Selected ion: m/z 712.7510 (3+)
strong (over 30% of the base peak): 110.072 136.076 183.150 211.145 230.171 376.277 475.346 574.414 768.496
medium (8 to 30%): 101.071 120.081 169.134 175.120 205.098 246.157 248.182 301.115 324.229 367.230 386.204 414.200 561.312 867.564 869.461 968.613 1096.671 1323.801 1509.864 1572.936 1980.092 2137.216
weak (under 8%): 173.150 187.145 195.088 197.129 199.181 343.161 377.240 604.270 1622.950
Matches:
1. FGVPIIADGGIQTVGHVVK(tmt)	confident
Formula: C96[13C]4H163N24[15N]O26 | Theoretical neutral mass: 2135.2306 Da | Mass error: +0.3 ppm | Explained intensity: 54% | Protein: Inosine-5'-monophosphate dehydrogenase 1 (IMPDH1, P20839) | Residues: 357-375
Fragment matches:
ion	m/z
tag ion	230.171
y_1	376.277
y_2	475.346
y_5	768.496
imm. H	110.072
y_3	574.414
imm. F	120.081
b_2	205.098
y_6	867.564
y_13	1509.864
internal PII	324.229
y_11	1323.801
y_8	1096.671
internal ADGG	301.115
imm. Q	101.071
y_7	968.613
internal QTVG	386.204
y_14	1622.950
internal DGGI	343.161

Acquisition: The material is from Homo sapiens. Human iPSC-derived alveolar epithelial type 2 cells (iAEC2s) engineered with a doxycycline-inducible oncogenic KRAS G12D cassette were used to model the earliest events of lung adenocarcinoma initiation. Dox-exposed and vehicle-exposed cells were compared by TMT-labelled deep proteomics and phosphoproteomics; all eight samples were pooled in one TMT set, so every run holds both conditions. The peptides come from proteins digested with trypsin. The measurements were made on Q Exactive HF-X. Where isotope peaks gave a fragment's charge, it was converted to its singly charged m/z.